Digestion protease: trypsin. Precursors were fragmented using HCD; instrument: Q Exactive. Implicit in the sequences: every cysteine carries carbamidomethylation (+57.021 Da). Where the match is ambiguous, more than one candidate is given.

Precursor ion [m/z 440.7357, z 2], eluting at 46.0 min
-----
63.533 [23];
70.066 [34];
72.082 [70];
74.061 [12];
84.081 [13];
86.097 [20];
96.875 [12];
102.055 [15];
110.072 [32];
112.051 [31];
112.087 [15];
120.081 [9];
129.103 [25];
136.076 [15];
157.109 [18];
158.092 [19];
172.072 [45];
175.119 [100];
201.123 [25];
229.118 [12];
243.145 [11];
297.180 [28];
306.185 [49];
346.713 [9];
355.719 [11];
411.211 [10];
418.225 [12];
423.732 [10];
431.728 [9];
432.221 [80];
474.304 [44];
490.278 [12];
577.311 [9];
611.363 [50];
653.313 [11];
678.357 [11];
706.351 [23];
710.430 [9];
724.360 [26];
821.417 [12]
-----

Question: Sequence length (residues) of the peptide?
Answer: Peptide length = 7 residues.

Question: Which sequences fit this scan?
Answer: RAVYSER
Probability correct: 0.99

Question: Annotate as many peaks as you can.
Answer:
| m/z | ion |
|---|---|
| 175.119 | y1 |
| 724.360 | y6 |
| 490.278 | b4 |
| 577.311 | b5 |
| 706.351 | b6 |
| 157.109 | y1-18 |
| 158.092 | y1-17 |
| 678.357 | a6 |
| 431.728 | precursor-18^2 |
| 432.221 | precursor-17^2 |
| 72.082 | Imm-V |
| 102.055 | Imm-E |
| 112.087 | Imm-R-17 |
| 136.076 | Imm-Y |

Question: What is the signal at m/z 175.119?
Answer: At m/z 175.119: y1, corresponding to the last residue (R), charge 1+.

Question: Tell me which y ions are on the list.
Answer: y1 and y6.

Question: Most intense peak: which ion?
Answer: The peak at m/z 175.119 is the ion y1, which here means the last residue (R), charge 1+.